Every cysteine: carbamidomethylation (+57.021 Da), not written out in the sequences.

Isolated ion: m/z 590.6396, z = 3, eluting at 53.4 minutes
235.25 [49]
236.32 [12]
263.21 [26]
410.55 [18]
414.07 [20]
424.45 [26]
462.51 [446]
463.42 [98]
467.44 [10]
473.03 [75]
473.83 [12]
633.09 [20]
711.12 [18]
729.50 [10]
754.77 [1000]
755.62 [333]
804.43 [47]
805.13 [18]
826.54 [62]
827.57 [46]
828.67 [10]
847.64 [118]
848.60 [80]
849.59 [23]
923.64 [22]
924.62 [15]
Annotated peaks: a2 235.25; b2 263.21; b7(2+) 424.45; y7(2+) 462.51; b8(2+) 473.03; y5 729.50; y12(2+) 754.77; y6 826.54; b7 847.64; b7 13C 848.60; y7 923.64; y7 13C 924.62
Interpretation: YVSRPPFPPYVYER, probability 99%
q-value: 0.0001
Organism: Gallus gallus

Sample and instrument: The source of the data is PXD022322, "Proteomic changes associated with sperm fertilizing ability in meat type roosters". The sample was taken from Gallus gallus. Sample conditions: material: spermatozoa. Enzyme: trypsin. Spectra were acquired on LTQ Orbitrap Velos. MS2 resolution: low (0.5 m/z tolerance).